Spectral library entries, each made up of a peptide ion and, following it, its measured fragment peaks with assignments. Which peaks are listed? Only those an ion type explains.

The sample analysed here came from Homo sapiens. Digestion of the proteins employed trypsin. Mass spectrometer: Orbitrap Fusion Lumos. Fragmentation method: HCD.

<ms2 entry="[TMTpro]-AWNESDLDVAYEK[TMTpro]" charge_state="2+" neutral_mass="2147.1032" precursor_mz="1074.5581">
<MZ>305.214 348.257 376.251 451.320 534.336 562.331 580.363 676.375 743.426 805.415 814.462 892.447 913.531 1007.475 1028.558 1066.055 1120.559 1121.561 1141.642 1235.587 1236.589 1334.654 1335.658 1343.700 1405.690 1569.763</MZ>
<rel>0.426 0.267 1.000 0.890 0.161 0.314 0.556 0.291 0.680 0.338 0.752 0.134 0.467 0.574 0.258 0.206 0.161 0.207 0.224 0.736 0.984 0.366 0.509 0.154 0.238 0.176</rel>
<label>"whole tag" "a1" "b1" "y1" "a2" "b2" "y2" "b3" "y3" "b4" "y4" "b5" "y5" "b6" "y6" "prec-NH3^2" "b7" "b7 13C" "y7" "b8" "b8 13C" "b9" "b9 13C" "y9" "b10" "y11-NH3"</label>
</ms2>
How sure: secure